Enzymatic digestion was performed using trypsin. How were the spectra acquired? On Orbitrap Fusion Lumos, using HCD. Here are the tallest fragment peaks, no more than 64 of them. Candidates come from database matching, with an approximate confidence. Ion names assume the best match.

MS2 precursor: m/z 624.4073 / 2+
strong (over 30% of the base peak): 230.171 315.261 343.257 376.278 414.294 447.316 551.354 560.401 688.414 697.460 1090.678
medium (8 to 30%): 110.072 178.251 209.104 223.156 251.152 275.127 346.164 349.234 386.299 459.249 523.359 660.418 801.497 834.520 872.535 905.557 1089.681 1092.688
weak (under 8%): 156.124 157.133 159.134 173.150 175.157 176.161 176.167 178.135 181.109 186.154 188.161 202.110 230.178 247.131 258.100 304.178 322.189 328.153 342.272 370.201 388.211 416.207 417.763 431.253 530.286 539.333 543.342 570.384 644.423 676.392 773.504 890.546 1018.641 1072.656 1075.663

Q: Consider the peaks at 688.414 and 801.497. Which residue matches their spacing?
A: A residue mass of 113.084, that of leucine or isoleucine (L/I), matches the observed gap of 113.083.

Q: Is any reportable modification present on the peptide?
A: Yes, it is modified: a TMT 6/10/11-plex tag on the N-terminus and a TMT 6/10/11-plex tag on K7.

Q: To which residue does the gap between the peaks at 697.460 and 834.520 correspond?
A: Gap of 137.060 observed, consistent with residue mass 137.059 for histidine (H).

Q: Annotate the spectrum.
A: y1+ +K(tmt) at 376.278, y2+ +A at 447.316, y3+ +I at 560.401, y4+ +H at 697.460, y4++ at 349.234, y5+ +H at 834.520, y5++ at 417.763, y6+ +A at 905.557, b1+ +(tmt)-I at 343.257, b2+ +A at 414.294, b3+ +H at 551.354, b4+ +H at 688.414, b5+ +I at 801.497, b6+ +A at 872.535, a1+ at 315.261, a2+ at 386.299, a3+ at 523.359, a4+ at 660.418, a5+ at 773.504, internal AH-CO at 181.109, internal AH at 209.104, internal HI-CO at 223.156, internal HH-CO at 247.131, internal HI at 251.152, internal HH at 275.127, internal HIA at 322.189, internal AHH at 346.164, internal HHI at 388.211, internal AHHI at 459.249, immonium H at 110.072, tag ion at 230.171

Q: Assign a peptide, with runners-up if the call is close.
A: (tmt)-IAHHIAK(tmt)
Certainty: 99%

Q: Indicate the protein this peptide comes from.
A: Probable nitronate monooxygenase (Dhaf_3815, B8FRS1), residues 8 to 14.

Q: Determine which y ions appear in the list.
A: y1, y2, y3, y4, y5 and y6.

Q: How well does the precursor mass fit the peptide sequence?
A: Expected m/z 624.4031; deviation +6.8 ppm.